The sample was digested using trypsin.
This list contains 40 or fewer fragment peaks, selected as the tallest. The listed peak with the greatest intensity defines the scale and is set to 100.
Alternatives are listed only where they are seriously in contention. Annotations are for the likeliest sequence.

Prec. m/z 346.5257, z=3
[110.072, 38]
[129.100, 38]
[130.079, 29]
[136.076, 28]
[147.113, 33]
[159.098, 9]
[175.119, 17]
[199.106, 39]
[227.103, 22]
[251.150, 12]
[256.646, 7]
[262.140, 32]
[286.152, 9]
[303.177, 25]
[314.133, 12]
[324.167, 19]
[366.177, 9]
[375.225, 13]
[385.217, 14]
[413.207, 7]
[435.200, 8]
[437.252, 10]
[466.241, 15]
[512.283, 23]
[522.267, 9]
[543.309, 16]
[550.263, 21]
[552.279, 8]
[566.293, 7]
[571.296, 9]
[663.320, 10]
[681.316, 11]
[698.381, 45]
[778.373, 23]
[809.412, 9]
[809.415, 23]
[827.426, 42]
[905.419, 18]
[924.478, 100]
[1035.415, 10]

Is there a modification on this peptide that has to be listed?
No, nothing to report.

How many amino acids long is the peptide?
9 residues.

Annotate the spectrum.
147.113 is y1+ +K | 262.140 is y2+ +D | 375.225 is y3+ +I | 512.283 is y4+ +H | 256.646 is y4++ | 698.381 is y6+ +SV | 827.426 is y7+ +E | 924.478 is y8+ +P | 129.100 is y1-H2O+ | 809.415 is y7-H2O+ | 199.106 is internal PE-CO | 227.103 is internal PE | 251.150 is internal HI | 314.133 is internal PES | 324.167 is internal SVH | 366.177 is internal HID | 413.207 is internal PESV | 437.252 is internal SVHI | 550.263 is internal PESVH | 110.072 is immonium H

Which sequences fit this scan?
LPESVHIDK (0.99)

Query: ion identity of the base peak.
The peak at m/z 924.478 belongs to y8+, i.e. the last 8 residues (PESVHIDK), charge 1+.